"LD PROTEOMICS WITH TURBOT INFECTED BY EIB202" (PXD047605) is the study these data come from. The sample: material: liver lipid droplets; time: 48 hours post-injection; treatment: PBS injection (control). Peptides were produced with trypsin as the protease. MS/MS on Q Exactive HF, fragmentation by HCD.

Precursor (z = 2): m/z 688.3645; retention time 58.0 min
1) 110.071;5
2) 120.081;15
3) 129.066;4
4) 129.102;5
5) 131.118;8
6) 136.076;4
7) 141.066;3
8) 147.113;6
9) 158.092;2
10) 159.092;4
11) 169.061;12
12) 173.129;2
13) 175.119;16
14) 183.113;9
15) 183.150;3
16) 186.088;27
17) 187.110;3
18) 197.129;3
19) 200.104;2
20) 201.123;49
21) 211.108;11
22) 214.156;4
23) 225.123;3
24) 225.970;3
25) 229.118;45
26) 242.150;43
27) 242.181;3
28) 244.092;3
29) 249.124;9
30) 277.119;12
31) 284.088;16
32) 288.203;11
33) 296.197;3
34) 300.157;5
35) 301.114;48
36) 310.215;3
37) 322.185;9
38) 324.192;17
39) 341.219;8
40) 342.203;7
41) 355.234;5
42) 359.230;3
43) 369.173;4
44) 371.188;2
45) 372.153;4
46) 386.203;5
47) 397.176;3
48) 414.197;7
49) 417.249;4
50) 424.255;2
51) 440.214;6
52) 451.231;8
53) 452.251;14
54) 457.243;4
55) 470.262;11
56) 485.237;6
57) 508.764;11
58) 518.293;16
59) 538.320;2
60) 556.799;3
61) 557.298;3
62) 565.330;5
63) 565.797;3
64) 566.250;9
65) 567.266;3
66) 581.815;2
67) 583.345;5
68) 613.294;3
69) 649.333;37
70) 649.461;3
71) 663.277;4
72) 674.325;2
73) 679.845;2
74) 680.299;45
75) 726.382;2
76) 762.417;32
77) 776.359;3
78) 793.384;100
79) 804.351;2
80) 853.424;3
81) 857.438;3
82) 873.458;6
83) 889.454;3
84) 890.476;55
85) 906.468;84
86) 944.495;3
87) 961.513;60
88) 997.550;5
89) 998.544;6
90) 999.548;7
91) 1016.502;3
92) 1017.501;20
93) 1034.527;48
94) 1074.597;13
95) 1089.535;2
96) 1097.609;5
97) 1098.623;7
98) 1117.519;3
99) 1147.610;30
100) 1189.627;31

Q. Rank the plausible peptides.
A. EVLQILNDEFR, high

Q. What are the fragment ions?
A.
120.081 immonium F
158.092 y(1)-NH3+
175.119 y(1)+
201.123 a(2)+
211.108 b(2)-H2O+
214.156 internal LQ-CO
229.118 b(2)+
242.150 internal LQ
249.124 internal EF-CO
277.119 internal EF
322.185 y(2)+
324.192 b(3)-H2O+
341.219 internal VLQ
342.203 b(3)+
355.234 internal LQI
451.231 y(3)+
452.251 b(4)-H2O+
470.262 b(4)+
508.764 y(8)-H2O++
565.330 b(5)-H2O+
565.797 y(9)-NH3++
583.345 b(5)+
663.277 y(5)-NH3+
679.845 parent-NH3++
680.299 y(5)+
776.359 y(6)-NH3+
793.384 y(6)+
906.468 y(7)+
1017.501 y(8)-NH3+
1034.527 y(8)+
1147.610 y(9)+
Likely interfering peptide: GQDLAQLMTEIR, 2+, precursor 687.86. Ions: b(2)+ 186.088, y(2)+ 288.203, b(3)+ 301.114, b(4)+ 414.197, y(3)+ 417.249, b(5)+ 485.237, y(4)+ 518.293, b(6)+ 613.294, y(5)+ 649.333, b(7)+ 726.382, y(6)+ 762.417, y(7)+ 890.476, y(8)+ 961.513, y(9)+ 1074.597, y(10)+ 1189.627